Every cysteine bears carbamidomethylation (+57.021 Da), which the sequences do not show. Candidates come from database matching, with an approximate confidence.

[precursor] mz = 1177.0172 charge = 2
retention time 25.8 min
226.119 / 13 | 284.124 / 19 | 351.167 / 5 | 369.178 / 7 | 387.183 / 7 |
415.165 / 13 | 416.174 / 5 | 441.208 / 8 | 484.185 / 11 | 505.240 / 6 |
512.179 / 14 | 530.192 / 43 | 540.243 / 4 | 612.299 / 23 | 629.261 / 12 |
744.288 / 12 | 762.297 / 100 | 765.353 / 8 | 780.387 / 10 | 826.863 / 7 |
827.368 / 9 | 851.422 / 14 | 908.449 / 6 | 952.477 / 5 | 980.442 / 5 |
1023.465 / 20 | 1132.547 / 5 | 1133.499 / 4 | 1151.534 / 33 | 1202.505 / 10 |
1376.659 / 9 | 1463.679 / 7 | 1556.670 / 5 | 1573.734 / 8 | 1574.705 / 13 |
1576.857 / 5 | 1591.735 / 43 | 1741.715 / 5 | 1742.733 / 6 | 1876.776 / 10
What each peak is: y7+ (762.297), y11+ (1202.505), y17+ (1741.715), b3+ +KEE (387.183), b5+ +PQ (612.299), b7+ +PA (780.387), b8+ +A (851.422), b9+ +G (908.449), b10+ +D (1023.465), b11+ +Q (1151.534), b13+ +PQ (1376.659), b14+ +S (1463.679), b15+ +Q (1591.735), y7-H2O+ (744.288), b3-H2O+ (369.178), b15-H2O+ (1573.734), b15-NH3+ (1574.705), internal PQ (226.119), internal PGE (284.124), internal PGEM (415.165), internal QPQS (441.208), internal PGEMD (530.192), internal PAAGDQ (540.243), internal PGEMDV (629.261), y17+ M+1 (1742.733)
Assignment: KEEPQPAAGDQPQSQPGEMDVD
Conf.: fairly confident, 90%
Modifications: none; Formula: C96H149N27O40S; Calculated mass: 2352.0176 Da; Precursor error: +1.0 ppm; Intensity explained: 81%; Cleavages seen: 10 of 21; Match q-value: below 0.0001; Precursor neutral mass: 2352.020 Da

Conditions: Cleavage enzyme: trypsin. Fragment ions were generated by HCD.